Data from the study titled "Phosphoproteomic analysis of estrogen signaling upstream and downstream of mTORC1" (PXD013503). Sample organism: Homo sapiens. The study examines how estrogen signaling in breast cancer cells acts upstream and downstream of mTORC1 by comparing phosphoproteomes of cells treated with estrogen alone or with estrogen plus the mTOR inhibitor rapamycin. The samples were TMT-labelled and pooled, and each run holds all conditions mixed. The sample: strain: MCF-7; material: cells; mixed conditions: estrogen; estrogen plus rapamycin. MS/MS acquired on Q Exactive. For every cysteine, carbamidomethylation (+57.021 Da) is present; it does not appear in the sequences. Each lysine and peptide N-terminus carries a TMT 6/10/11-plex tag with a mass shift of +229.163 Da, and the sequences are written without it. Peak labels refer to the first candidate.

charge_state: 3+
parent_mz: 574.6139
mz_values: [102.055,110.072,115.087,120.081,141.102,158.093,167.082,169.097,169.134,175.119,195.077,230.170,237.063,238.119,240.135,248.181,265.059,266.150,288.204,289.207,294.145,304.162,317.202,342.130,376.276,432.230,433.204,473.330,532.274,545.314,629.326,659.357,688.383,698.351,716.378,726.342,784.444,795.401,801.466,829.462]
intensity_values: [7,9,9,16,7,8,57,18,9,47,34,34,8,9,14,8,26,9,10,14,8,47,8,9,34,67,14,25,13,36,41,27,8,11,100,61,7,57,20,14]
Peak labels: 175.119: y1 | 304.162: y2 | 433.204: y3 | 532.274: y4 | 629.326: y5 | 317.202: b1 | 432.230: b2 | 545.314: b3 | 659.357: b4 | 716.378: b5 | 829.462: b6 | 158.093: y1-NH3 | 795.401: y7-H3PO4 | 289.207: a1 | 688.383: a5 | 801.466: a6 | 237.063: int(PS[+79.9663]-CO) | 265.059: int(PS[+79.9663]) | 102.055: immonium E | 230.170: tag ion
Assignment: SDLNGLPS[+79.9663]PVEER - near certain
PTMs: phosphorylation on S8
Molecular formula: C67[13C]4H118N18[15N]O28P
Calculated monoisotopic mass: 1720.8236 Da
Share of listed intensity explained: 62%
Backbone bonds with an ion: 11 of 12
From protein: Histone-lysine N-methyltransferase SETD5 (SETD5, Q9C0A6)
Protein positions: 65-77
Taxon: Homo sapiens
Observed mass: 1720.820 Da
Order taken from the database: P7-S8